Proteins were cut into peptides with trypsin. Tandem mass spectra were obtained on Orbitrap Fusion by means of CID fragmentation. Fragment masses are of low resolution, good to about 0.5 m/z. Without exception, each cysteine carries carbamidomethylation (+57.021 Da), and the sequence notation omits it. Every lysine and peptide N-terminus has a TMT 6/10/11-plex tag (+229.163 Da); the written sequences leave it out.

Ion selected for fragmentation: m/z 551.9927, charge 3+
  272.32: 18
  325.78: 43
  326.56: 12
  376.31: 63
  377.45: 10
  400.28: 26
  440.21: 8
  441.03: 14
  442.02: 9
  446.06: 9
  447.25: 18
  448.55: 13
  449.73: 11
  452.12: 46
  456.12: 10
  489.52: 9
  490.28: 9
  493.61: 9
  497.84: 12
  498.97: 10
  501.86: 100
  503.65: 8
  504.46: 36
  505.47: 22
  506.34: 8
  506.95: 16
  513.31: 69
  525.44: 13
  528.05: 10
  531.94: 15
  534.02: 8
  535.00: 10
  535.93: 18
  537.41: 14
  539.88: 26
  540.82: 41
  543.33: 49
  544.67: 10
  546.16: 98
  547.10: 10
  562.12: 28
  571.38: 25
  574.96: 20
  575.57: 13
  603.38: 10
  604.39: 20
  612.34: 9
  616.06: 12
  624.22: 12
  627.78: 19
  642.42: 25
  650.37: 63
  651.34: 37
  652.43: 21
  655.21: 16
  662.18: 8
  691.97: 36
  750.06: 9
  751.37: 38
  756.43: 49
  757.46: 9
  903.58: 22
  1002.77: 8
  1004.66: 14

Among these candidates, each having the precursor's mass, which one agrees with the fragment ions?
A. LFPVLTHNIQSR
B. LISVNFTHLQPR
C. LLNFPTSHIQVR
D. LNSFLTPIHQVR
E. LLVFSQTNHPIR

B: LISVNFTHLQPR.

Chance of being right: 99%
Assigned peaks: 325.78 = y5²⁺, 376.31 = y6²⁺, 400.28 = y3, 452.12 = b6²⁺, 506.95 = y8²⁺, 513.31 = y4, 543.33 = b3, 546.16 = precursor-H2O³⁺, 571.38 = b8²⁺, 627.78 = b9²⁺, 642.42 = b4, 650.37 = y5, 691.97 = b10²⁺, 751.37 = y6, 756.43 = b5, 757.46 = b5+i, 903.58 = b6, 1004.66 = b7